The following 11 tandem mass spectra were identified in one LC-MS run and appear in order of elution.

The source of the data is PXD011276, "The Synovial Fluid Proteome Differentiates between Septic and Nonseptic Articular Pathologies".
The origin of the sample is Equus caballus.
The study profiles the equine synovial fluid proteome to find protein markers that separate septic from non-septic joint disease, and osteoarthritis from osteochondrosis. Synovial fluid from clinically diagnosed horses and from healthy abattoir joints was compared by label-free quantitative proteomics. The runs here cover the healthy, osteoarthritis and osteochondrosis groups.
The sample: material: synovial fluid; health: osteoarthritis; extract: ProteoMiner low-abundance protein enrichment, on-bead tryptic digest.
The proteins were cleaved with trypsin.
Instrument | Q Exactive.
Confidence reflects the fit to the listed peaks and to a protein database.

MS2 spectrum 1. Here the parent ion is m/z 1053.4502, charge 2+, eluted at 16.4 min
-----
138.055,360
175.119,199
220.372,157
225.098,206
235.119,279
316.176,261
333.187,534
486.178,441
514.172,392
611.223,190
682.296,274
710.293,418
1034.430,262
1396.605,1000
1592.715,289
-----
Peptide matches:
1. TC(+57.02)DHPVPQHGGPSC(+57.02)AGDASR - highly likely, 90%
Peak assignments: 175.12 -> y1 | 235.12 -> int HP | 333.19 -> y3 | 486.18 -> a4 | 514.17 -> b4 | 611.22 -> b5 | 682.30 -> a6 | 710.29 -> b6 | 1034.43 -> y11 | 1396.61 -> y14 | 1592.72 -> y16

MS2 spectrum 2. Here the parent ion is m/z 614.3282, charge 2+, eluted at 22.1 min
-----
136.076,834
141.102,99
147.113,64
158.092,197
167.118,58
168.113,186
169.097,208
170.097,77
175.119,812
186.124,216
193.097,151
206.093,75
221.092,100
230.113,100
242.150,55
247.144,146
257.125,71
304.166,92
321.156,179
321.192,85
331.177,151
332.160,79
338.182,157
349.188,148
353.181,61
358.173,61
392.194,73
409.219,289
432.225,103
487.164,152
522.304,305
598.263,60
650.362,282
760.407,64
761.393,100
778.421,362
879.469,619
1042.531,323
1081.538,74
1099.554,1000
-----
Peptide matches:
1. KGYTQQLAYR - almost certain, 99%
Peak assignments: 136.08 -> imm. Y | 158.09 -> y1-NH3 | 168.11 -> b2-H2O | 169.10 -> b2-NH3 | 175.12 -> y1 | 186.12 -> b2 | 193.10 -> int GY-CO | 221.09 -> int GY | 230.11 -> int TQ | 242.15 -> int QL | 257.13 -> int QQ | 321.16 -> y2-NH3 | 321.19 -> a3 | 331.18 -> b3-H2O | 332.16 -> b3-NH3 | 338.18 -> y2 | 349.19 -> b3 | 358.17 -> int TQQ | 392.19 -> y3-NH3 | 409.22 -> y3 | 432.23 -> b4-H2O | 522.30 -> y4 | 650.36 -> y5 | 761.39 -> y6-NH3 | 778.42 -> y6 | 879.47 -> y7 | 1042.53 -> y8 | 1081.54 -> y9-H2O | 1099.55 -> y9

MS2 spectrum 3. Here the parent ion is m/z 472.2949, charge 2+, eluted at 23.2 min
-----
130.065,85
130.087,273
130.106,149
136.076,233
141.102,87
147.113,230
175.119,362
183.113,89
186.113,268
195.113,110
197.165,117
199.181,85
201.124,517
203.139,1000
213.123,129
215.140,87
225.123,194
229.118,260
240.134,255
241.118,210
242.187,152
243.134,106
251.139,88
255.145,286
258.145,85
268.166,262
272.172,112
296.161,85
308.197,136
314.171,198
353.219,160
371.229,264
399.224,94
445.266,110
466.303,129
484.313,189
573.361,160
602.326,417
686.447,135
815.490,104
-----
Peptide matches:
1. KEIEIAIK - highly likely, 95%
Peak assignments: 130.09 -> y1-NH3 | 147.11 -> y1 | 240.13 -> b2-H2O | 241.12 -> b2-NH3 | 242.19 -> y2-H2O | 258.15 -> b2 | 296.16 -> int EIA-H2O | 314.17 -> int EIA | 353.22 -> b3-H2O | 371.23 -> b3 | 573.36 -> y5 | 686.45 -> y6 | 815.49 -> y7

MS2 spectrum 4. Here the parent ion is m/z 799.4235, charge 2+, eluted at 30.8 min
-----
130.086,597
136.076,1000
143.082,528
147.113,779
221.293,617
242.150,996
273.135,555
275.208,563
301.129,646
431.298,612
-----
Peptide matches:
1. AAVYHYFISDGVKK - highly likely, 90%
Peak assignments: 130.09 -> y1-NH3 | 136.08 -> imm. Y | 143.08 -> b2 | 147.11 -> y1 | 242.15 -> b3 | 273.14 -> int YH-CO | 275.21 -> y2 | 301.13 -> int YH | 431.30 -> y4

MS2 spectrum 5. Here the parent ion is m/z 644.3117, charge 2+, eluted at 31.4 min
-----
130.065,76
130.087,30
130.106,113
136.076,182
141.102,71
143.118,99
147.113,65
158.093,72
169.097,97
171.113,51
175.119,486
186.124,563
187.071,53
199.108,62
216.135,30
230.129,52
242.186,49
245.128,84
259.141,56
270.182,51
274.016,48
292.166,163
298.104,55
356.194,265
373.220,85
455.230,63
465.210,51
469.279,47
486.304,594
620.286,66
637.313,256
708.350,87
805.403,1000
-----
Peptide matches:
1. (-17.03)-QGEGKPAPFMSR - highly likely, 90%
Peak assignments: 141.10 -> int PA-CO | 158.09 -> y1-NH3 | 169.10 -> int PA | 175.12 -> y1 | 186.12 -> int GK | 187.07 -> int GE | 245.13 -> int PF | 298.10 -> b3 | 465.21 -> b5-H2O | 620.29 -> y5-NH3 | 637.31 -> y5 | 708.35 -> y6 | 805.40 -> y7

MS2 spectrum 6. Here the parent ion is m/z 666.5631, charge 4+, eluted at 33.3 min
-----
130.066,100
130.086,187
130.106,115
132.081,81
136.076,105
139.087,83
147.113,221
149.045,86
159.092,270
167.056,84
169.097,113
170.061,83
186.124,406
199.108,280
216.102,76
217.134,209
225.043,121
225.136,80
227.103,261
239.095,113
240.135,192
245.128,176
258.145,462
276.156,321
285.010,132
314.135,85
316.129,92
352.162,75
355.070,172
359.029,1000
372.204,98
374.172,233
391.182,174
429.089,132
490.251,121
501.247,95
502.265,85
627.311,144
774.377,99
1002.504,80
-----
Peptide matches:
1. GKWEKPFEPESTTEQDFHVDEK - highly likely, 90%
Peak assignments: 130.09 -> y1-NH3 | 147.11 -> y1 | 159.09 -> imm. W | 169.10 -> b2-NH3 | 186.12 -> b2 | 199.11 -> int EP-CO | 217.13 -> int PF-CO | 227.10 -> int EP | 245.13 -> int PF | 258.15 -> y2-H2O | 276.16 -> y2 | 314.14 -> int PES | 316.13 -> int WE | 352.16 -> int HVD | 372.20 -> b3 | 374.17 -> int PFE | 391.18 -> y3 | 490.25 -> y4 | 501.25 -> b4 | 502.27 -> int EKPF | 627.31 -> y5 | 774.38 -> y6 | 1002.50 -> b8

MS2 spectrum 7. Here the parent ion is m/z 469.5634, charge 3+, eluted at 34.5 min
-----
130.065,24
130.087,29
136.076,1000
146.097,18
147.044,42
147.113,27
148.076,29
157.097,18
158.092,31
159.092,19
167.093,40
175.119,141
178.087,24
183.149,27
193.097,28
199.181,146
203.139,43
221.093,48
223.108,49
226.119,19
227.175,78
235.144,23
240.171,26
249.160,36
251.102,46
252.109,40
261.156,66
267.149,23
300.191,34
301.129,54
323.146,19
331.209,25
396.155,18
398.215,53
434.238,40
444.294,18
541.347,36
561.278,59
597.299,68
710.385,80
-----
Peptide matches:
1. YGVYSYIYHNK - almost certain, 99%
Peak assignments: 130.09 -> y1-NH3 | 136.08 -> imm. Y | 147.11 -> y1 | 157.10 -> int GV | 193.10 -> a2 | 221.09 -> b2 | 223.11 -> int YS-CO | 251.10 -> int YS | 252.11 -> int HN | 261.16 -> y2 | 301.13 -> int YH | 398.22 -> y3 | 561.28 -> y4

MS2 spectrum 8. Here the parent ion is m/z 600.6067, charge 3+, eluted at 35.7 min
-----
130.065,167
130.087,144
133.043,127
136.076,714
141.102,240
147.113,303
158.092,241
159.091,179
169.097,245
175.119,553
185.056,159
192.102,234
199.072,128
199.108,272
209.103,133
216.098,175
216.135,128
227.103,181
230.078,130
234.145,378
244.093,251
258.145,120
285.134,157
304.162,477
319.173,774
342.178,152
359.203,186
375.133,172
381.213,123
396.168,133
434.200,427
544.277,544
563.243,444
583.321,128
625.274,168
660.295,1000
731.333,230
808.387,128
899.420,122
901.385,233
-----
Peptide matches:
1. NEMLHFEPAAPEDSGR - almost certain, 99%
Peak assignments: 141.10 -> int PA-CO | 158.09 -> y1-NH3 | 169.10 -> int PA | 175.12 -> y1 | 199.11 -> int EP-CO | 216.10 -> a2 | 227.10 -> int EP | 244.09 -> b2 | 285.13 -> int HF | 319.17 -> y3 | 375.13 -> b3 | 434.20 -> y4 | 563.24 -> y5 | 625.27 -> b5 | 660.30 -> y6 | 731.33 -> y7 | 899.42 -> y9 | 901.39 -> b7

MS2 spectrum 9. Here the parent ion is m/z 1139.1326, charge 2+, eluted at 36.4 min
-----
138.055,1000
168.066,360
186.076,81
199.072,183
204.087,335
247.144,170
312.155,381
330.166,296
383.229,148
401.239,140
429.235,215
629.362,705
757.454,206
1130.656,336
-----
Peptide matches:
1. ESLVFVQTDKPIYKPGQTVK - highly likely, 90%
Peak assignments: 199.07 -> b2-H2O | 247.14 -> int VF | 312.16 -> b3-H2O | 330.17 -> b3 | 401.24 -> a4 | 429.24 -> b4 | 629.36 -> y6 | 757.45 -> y7 | 1130.66 -> y10

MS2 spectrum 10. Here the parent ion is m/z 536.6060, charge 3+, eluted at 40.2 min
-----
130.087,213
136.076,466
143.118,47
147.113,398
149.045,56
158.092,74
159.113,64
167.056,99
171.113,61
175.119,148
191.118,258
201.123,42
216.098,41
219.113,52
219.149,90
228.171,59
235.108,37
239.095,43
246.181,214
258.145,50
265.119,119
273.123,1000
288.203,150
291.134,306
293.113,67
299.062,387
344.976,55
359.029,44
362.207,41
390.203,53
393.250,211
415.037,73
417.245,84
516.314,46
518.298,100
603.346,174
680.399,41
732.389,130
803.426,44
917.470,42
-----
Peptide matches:
1. AFSGLSQNAESVELR - almost certain, 99%
Peak assignments: 158.09 -> y1-NH3 | 175.12 -> y1 | 191.12 -> a2 | 219.11 -> b2 | 258.15 -> int SGL | 288.20 -> y2 | 417.25 -> y3 | 516.31 -> y4 | 603.35 -> y5 | 732.39 -> y6 | 803.43 -> y7 | 917.47 -> y8

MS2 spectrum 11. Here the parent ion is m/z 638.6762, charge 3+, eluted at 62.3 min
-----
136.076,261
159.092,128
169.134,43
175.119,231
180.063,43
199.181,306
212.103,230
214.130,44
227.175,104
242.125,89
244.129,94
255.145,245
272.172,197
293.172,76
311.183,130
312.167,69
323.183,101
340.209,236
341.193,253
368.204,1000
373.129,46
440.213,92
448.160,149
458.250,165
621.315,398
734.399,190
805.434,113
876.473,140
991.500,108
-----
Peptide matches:
1. ILSGVEPNLDAALYWPR - almost certain, 99%
Peak assignments: 136.08 -> imm. Y | 159.09 -> imm. W | 175.12 -> y1 | 199.18 -> a2 | 212.10 -> int PN | 227.18 -> b2 | 244.13 -> int SGV | 255.15 -> y2-NH3 | 272.17 -> y2 | 440.21 -> int VEPN | 458.25 -> y3 | 621.32 -> y4 | 734.40 -> y5 | 805.43 -> y6 | 876.47 -> y7 | 991.50 -> y8